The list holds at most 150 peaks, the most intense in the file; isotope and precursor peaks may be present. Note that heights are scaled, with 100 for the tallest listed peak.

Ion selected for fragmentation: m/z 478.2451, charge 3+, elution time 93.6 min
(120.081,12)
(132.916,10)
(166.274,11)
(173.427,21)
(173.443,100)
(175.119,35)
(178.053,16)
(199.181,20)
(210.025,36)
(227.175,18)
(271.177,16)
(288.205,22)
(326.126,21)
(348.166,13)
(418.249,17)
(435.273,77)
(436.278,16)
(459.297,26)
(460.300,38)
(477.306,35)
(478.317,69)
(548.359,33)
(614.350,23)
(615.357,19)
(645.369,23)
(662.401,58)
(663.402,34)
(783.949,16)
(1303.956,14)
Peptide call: MGHLNSMNIFLR - confident
Elemental formula: C62H101N19O16S2 | Calculated monoisotopic mass: 1431.7115 Da | Cleavages seen: 6 of 11 | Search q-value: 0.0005
Assignments:
435.273,y3
662.401,y5
175.119,y1
663.402,y5 M+1
548.359,y4
645.369,y5-NH3
288.205,y2
326.126,b3
418.249,y3-NH3
436.278,y3 M+1
271.177,y2-NH3
120.081,imm(F)

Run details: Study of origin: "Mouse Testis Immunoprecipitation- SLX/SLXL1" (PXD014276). The sample was sourced from Mus musculus. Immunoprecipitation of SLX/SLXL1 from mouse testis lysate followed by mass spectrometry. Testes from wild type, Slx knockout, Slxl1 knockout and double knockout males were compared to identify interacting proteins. Recorded for this sample: material: testis lysate; treatment: SLX/SLXL1 antibody immunoprecipitation. The protease used was trypsin. Fragmentation was done with HCD.